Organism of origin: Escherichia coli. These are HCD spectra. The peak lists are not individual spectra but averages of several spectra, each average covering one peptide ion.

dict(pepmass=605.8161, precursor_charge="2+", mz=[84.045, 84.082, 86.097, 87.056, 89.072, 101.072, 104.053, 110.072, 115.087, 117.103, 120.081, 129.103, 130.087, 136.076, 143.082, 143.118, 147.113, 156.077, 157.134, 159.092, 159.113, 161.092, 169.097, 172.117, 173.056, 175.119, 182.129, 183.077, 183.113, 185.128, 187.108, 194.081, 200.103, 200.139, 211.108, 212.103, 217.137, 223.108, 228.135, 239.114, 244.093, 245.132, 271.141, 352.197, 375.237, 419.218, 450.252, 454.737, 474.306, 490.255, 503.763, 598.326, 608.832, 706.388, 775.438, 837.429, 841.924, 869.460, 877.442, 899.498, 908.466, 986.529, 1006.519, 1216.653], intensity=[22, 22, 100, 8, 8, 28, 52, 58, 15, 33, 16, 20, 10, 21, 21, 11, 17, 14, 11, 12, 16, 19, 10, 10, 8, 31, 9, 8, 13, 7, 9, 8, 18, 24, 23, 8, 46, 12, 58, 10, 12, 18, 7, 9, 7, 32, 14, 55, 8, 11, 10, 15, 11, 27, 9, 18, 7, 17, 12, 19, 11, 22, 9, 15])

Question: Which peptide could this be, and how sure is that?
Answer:
1. THLVSPAMAAAAA, probability 0.99

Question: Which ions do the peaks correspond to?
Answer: 161.09 is y2; 239.11 is b2; 352.20 is b3; 706.39 is b7; 837.43 is b8; 419.22 is b8²⁺; 908.47 is b9; 454.74 is b9²⁺; 490.26 is b10²⁺; 143.08 is y2-H2O; 86.10 is immonium L/I; 104.05 is immonium M; 110.07 is immonium H

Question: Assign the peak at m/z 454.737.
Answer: The identity of the m/z 454.737 peak is b9²⁺: the first 9 residues (THLVSPAMA), charge 2+.

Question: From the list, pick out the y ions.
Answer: y2.

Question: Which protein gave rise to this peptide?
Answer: 3-isopropylmalate dehydratase large subunit (leuC, P0A6A6), residues 442 to 454.

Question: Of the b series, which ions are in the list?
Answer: b2, b3, b7, b8, b9 and b10.